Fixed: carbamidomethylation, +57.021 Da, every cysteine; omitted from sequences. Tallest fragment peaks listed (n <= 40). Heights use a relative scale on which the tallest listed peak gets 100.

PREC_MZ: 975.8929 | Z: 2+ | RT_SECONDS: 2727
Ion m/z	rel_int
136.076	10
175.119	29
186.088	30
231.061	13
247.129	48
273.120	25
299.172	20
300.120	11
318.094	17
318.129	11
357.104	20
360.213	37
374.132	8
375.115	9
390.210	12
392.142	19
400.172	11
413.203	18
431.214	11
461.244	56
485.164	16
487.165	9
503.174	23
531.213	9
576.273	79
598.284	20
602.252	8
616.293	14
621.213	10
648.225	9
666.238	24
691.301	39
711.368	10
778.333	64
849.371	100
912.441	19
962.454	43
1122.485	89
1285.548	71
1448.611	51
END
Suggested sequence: DDSGQYYCIASN[Deamidated]DAGSAR
Estimated confidence: 0.99
Mods: deamidation on N12 | Calculated mass: 1949.7697 Da | Mass error: +0.8 ppm | Matched intensity: 75% | Protein match: Junctional adhesion molecule C (JAM3, Q9BX67) | Protein positions: 212-229 | Taxon: Homo sapiens | Precursor neutral mass: 1949.771 Da
Matched peaks:
m/z 175.12: y1
m/z 390.21: y4
m/z 461.24: y5
m/z 576.27: y6
m/z 691.30: y7
m/z 778.33: y8
m/z 849.37: y9
m/z 962.45: y10
m/z 1122.49: y11
m/z 1285.55: y12
m/z 1448.61: y13
m/z 231.06: b2
m/z 318.09: b3
m/z 375.12: b4
m/z 503.17: b5
m/z 666.24: b6
m/z 357.10: b4-H2O
m/z 485.16: b5-H2O
m/z 648.23: b6-H2O
m/z 186.09: int GQ
m/z 273.12: int SGQ
m/z 487.17: int YYC
m/z 136.08: imm Y

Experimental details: The sample analysed here came from Homo sapiens. Sample conditions: clinical group: histologically normal; time: adult; material: frontal cortex; extract: basic reversed-phase peptide fractionation; method: basic reversed-phase fractionation, LTQ Orbitrap Elite; fraction: 17. The protease used was trypsin. The fragments were produced by HCD.